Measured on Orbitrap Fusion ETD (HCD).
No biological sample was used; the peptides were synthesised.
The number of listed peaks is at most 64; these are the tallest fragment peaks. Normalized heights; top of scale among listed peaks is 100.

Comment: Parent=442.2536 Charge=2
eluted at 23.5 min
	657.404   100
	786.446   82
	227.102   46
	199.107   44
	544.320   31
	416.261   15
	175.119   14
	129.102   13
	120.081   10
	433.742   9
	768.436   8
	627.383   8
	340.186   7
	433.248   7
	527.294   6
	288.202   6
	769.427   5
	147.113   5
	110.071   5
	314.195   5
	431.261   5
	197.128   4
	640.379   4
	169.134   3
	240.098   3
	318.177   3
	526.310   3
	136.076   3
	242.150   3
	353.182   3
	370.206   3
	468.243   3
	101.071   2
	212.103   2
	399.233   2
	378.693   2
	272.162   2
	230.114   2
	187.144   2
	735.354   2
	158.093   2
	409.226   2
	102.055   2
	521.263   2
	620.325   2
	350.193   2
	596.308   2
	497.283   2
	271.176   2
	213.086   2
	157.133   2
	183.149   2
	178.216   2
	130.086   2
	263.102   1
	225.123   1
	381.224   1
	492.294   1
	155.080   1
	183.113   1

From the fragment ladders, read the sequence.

Precursor record: m/z 442.2536 | charge 2+ | neutral mass 882.493 Da.

The y-ion series, read from the C-terminus, with a start of 19.018 (water plus a proton):
y1 175.119: +156.101 = R
y2 288.202: +113.083 = L/I
y3 416.261: +128.059 = Q
y4 544.320: +128.059 = Q
y5 657.404: +113.084 = L/I
y6 786.446: +129.042 = E
Remaining mass between the last y ion and MH+: 97.05 = P

b series, read from the N-terminus, beginning at a proton (1.007):
b2 227.102: +226.095 = a mass that would fit E + P
b3 340.186: +113.084 = L/I
b4 468.243: +128.057 = Q
b5 596.308: +128.065 = Q
End of the b ladder to MH+ - H2O: 269.18 = a mass that would fit L/I + R

PELQQLR matches; calculated mass 882.492 Da. The steps do not tell L from I, so the letters chosen there are not shown by the ladders.

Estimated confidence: 99%
What each peak is: 101.071 -> immonium Q | 102.055 -> immonium E | 158.093 -> y1-NH3 | 175.119 -> y1 | 199.107 -> a2 | 227.102 -> b2 | 242.150 -> int LQ | 271.176 -> y2-NH3 | 288.202 -> y2 | 340.186 -> b3 | 370.206 -> int LQQ | 399.233 -> y3-NH3 | 416.261 -> y3 | 433.248 -> p-H2O++ | 433.742 -> p-NH3++ | 468.243 -> b4 | 526.310 -> y4-H2O | 527.294 -> y4-NH3 | 544.320 -> y4 | 596.308 -> b5 | 640.379 -> y5-NH3 | 657.404 -> y5 | 768.436 -> y6-H2O | 769.427 -> y6-H2O 13C | 786.446 -> y6